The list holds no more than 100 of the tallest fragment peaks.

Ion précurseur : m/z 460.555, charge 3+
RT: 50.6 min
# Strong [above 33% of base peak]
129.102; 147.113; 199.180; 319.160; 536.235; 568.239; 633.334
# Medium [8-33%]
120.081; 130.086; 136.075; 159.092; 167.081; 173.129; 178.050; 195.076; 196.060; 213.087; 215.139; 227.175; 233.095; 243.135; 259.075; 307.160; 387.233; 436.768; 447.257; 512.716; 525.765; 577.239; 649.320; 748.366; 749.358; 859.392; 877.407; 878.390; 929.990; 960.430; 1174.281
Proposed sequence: LIEM[Oxidation]EDWKGDK
How sure: 99%
Modified residues: oxidation on M4
Monoisotopic mass: 1378.6439 Da
Share of listed intensity explained: 61%
From protein: Fibrinogen beta chain (FGB, P02675)
Cleavage: one end was not made by the enzyme
Fragment annotation: 147.113: y1 +K | 319.160: y3 +GD | 447.257: y4 +K | 633.334: y5 +W | 748.366: y6 +D | 877.407: y7 +E | 512.716: y8++ +M[Oxidation] | 577.239: y9++ +E | 227.175: b2 +LI | 129.102: y1-H2O | 130.086: y1-NH3 | 859.392: y7-H2O | 568.239: y9-H2O++ | 199.180: a2 | 215.139: internal IE-CO | 243.135: internal IE | 159.092: imm(W)

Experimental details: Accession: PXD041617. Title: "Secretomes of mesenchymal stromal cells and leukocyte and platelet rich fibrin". The sample material stems from Homo sapiens. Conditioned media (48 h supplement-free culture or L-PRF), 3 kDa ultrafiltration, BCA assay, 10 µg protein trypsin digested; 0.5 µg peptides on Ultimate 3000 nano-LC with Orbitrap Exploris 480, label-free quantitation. Conditions of this sample: material: L-PRF conditioned medium; extract: conditioned medium, 3 kDa ultrafiltration. enzyme=trypsin. These are HCD spectra.